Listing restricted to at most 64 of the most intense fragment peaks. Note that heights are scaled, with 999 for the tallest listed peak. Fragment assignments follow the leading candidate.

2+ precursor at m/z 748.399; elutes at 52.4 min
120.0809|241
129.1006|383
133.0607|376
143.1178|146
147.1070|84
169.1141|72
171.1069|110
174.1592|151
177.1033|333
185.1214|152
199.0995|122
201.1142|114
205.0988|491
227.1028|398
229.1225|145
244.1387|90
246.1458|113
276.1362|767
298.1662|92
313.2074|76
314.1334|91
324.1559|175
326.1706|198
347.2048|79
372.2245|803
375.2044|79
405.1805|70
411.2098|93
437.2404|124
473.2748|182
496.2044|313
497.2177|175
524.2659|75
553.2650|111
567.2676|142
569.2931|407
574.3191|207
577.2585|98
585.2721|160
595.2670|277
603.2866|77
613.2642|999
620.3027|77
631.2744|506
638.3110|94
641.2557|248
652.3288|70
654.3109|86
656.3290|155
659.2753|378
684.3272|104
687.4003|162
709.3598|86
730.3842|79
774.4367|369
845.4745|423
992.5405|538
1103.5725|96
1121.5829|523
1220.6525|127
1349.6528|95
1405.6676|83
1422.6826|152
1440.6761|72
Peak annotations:
imm. F: 120.08
y1-H2O: 129.10
a2: 177.10
b2: 205.10
b3: 276.14
y4: 372.22
b4: 375.20
y5: 473.27
y6: 574.32
y7: 687.40
y8: 774.44
y9: 845.47
y10: 992.54
y11-H2O: 1103.57
y11: 1121.58
y12: 1220.65
Top candidate: GFAVEFASLTTPAGK, 90%
Molecular formula: C69H106N16O21; Theoretical neutral mass: 1494.7718 Da; Share of listed intensity explained: 41%; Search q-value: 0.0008; Residues the ladder does not order: G1-F2, P12-K15

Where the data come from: The digest was prepared with trypsin.